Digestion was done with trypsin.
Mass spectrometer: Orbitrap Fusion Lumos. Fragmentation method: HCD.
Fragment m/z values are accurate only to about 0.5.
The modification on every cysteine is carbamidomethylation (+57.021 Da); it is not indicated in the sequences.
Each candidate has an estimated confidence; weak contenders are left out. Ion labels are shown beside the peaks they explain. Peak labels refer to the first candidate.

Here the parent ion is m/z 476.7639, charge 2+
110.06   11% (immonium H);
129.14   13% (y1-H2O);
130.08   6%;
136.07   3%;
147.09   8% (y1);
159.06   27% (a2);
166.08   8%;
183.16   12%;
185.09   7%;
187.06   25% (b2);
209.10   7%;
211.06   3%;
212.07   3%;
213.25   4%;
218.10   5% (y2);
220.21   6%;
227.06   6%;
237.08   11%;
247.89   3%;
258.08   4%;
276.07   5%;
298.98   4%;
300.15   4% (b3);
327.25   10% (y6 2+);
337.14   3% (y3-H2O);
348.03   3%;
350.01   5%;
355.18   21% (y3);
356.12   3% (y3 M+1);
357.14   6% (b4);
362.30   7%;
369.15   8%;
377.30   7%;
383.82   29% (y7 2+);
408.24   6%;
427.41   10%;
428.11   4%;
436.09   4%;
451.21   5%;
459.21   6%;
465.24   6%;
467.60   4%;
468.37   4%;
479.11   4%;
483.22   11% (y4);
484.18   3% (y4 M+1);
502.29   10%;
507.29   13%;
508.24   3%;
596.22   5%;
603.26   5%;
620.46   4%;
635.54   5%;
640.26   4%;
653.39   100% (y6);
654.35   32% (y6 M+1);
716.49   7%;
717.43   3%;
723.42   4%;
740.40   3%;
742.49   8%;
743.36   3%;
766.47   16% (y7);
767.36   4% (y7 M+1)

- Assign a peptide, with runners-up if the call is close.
  DAIGIQHAK, probability 0.99

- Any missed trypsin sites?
  Missed cleavages: none.